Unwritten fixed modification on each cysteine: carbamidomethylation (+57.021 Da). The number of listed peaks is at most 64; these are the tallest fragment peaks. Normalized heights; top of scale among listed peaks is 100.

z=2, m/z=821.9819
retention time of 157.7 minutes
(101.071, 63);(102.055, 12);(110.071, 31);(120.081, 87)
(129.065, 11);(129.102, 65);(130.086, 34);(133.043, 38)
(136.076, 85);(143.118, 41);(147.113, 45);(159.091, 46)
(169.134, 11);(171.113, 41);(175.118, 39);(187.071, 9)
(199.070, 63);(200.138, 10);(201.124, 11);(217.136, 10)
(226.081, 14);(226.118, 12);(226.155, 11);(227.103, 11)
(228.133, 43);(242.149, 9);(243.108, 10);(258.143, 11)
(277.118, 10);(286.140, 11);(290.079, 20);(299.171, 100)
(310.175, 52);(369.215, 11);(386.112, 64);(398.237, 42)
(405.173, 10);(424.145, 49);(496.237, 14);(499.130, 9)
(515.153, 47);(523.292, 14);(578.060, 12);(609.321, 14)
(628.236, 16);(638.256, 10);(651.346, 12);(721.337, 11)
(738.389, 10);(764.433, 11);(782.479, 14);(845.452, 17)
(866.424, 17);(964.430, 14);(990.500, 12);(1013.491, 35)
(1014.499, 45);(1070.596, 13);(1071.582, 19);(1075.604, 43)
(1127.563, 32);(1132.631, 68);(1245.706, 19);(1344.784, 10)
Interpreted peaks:
m/z 147.113: y1 +K
m/z 523.292: y4 +TFQ
m/z 651.346: y5 +Q
m/z 764.433: y6 +I
m/z 1075.604: y9 +PTL
m/z 1132.631: y10 +G
m/z 1245.706: y11 +L
m/z 1344.784: y12 +V
m/z 171.113: b2 +GI
m/z 299.171: b3 +Q
m/z 398.237: b4 +V
m/z 129.102: y1-H2O
m/z 130.086: y1-NH3
m/z 258.143: y2-NH3
m/z 143.118: a2
m/z 369.215: internal LGPT
m/z 101.071: Imm-Q
m/z 120.081: Imm-F
Proposed peptides:
- GIQVLGPTLIQTFQK | secure, 99%
Elemental formula: C76H127N19O21; Theoretical neutral mass: 1641.9454 Da; Matched intensity: 40%; Species: Homo sapiens

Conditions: The sample analysed here came from Homo sapiens. Experimental condition: material: tumor tissue; clinical group: adamantinomatous craniopharyngioma. The proteins had been digested by trypsin. Instrument: Q Exactive Plus; fragmentation: HCD.